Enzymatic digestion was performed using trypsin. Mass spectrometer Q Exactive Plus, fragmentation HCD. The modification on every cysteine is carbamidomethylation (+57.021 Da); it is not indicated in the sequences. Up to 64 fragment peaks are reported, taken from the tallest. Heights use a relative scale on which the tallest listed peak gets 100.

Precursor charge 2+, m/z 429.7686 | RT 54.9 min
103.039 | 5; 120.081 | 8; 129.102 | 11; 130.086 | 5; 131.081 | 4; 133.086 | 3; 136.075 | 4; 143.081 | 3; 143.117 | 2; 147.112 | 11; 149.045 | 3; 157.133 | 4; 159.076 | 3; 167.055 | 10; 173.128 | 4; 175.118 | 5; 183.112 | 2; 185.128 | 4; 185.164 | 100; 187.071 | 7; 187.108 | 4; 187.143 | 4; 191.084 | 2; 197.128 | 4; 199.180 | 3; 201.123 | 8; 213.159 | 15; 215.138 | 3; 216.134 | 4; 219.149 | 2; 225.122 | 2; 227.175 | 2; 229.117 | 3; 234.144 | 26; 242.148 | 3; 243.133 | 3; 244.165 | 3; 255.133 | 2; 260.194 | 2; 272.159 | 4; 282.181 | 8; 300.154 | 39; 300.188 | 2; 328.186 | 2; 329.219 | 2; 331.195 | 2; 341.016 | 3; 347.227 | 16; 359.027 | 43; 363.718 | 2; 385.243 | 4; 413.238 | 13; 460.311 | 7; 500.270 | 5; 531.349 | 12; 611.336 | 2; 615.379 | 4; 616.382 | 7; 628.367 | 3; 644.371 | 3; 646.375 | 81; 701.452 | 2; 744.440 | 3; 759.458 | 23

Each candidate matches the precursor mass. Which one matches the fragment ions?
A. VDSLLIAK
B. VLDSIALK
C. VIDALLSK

It is C, VIDALLSK. The b and y ion matches total 2 for A, 7 for B and 9 for C.

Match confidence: almost certain, 99%
Interpreted peaks:
y1-H2O	129.102
y1-NH3	130.086
y1	147.112
internal AL-CO	157.133
internal DA-CO	159.076
internal LS-CO	173.128
internal LS-H2O	183.112
internal AL	185.128
a2	185.164
internal DA	187.071
internal LL-CO	199.180
internal LS	201.123
b2	213.159
y2-H2O	216.134
internal LL	227.175
internal ID	229.117
y2	234.144
internal IDA	300.154
a3	300.188
b3	328.186
y3-H2O	329.219
y3	347.227
internal ALLS	385.243
internal IDAL	413.238
y4	460.311
y5	531.349
y6-H2O	628.367
y6	646.375
y7	759.458